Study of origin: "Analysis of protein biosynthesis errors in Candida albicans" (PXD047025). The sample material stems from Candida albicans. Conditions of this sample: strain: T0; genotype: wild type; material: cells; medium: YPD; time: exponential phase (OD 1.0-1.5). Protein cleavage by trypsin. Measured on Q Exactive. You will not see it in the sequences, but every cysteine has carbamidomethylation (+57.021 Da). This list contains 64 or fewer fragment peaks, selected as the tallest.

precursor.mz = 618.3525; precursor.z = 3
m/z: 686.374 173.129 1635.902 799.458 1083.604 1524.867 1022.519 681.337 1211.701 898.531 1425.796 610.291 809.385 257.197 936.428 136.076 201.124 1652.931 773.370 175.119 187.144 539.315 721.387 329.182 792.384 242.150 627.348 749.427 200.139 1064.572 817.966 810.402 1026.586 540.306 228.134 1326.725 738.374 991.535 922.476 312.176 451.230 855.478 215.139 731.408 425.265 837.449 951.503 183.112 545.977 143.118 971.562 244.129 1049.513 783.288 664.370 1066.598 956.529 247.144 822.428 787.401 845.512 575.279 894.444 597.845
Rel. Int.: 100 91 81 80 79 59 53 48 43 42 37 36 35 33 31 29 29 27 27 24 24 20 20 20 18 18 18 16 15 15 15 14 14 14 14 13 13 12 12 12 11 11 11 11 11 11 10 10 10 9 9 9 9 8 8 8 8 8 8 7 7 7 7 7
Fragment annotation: y5 at 686.37, a2 at 173.13, y14-NH3 at 1635.90, y6 at 799.46, y9 at 1083.60, y13 at 1524.87, y10 at 1211.70, y7 at 898.53, y12 at 1425.80, b2 at 201.12, y14 at 1652.93, y1 at 175.12, b3 at 329.18, internal IQ at 242.15, internal QV-CO at 200.14, y14-H2O^2 at 817.97, y8 at 1026.59, internal QV at 228.13, y11 at 1326.73, y2 at 312.18, y3 at 425.27, b2-H2O at 183.11, internal DK at 244.13, y10-NH3^2 at 597.85
What it could be:
  SIQVVDKGQVLFNLHR | 99%
Modified residues: none
Theoretical neutral mass: 1852.0319 Da
Share of listed intensity explained: 56%
Cleavages seen: 13 of 15
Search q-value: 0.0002
Species: Candida albicans
Observed mass: 1852.036 Da
Residues whose order the peaks leave open: S1-I2, F12-N13